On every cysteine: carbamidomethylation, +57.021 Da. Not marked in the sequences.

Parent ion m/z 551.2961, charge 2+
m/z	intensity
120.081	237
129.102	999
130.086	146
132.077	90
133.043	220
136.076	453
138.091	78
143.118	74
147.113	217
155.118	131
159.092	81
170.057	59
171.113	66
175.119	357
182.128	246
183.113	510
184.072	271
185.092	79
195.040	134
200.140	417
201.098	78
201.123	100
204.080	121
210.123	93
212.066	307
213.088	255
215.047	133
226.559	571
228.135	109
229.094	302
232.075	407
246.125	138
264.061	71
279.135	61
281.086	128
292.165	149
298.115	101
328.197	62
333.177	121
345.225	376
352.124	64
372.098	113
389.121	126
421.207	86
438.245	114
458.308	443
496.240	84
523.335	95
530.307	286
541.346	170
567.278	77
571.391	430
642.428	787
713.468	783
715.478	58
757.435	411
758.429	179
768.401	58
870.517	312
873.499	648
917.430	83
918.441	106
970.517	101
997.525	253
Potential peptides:
#1 NNCAALLGLR	99%
Mods: only the fixed ones | Formula: C45H80N16O14S | Calculated monoisotopic mass: 1100.5761 Da | Source protein: phosphoenolpyruvate carboxykinase (ATP) (Ferpe_1804, H9UEB4) | Protein's organism: Fervidobacterium pennivorans | Residues whose order the peaks leave open: G8-L9
Peak annotations: 175.119 [y1], 345.225 [y3], 458.308 [y4], 571.391 [y5], 642.428 [y6], 713.468 [y7], 873.499 [y8], 229.094 [b2], 389.121 [b3], 328.197 [y3-NH3], 970.517 [y9-NH3], 212.066 [b2-NH3], 372.098 [b3-NH3], 201.098 [a2], 133.043 [C(cam) immonium]

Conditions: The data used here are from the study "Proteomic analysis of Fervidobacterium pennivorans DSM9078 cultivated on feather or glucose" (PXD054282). The biological material was derived from Fervidobacterium pennivorans DSM 9078. The protease here was trypsin. Mass spectrometer: Orbitrap Exploris 480.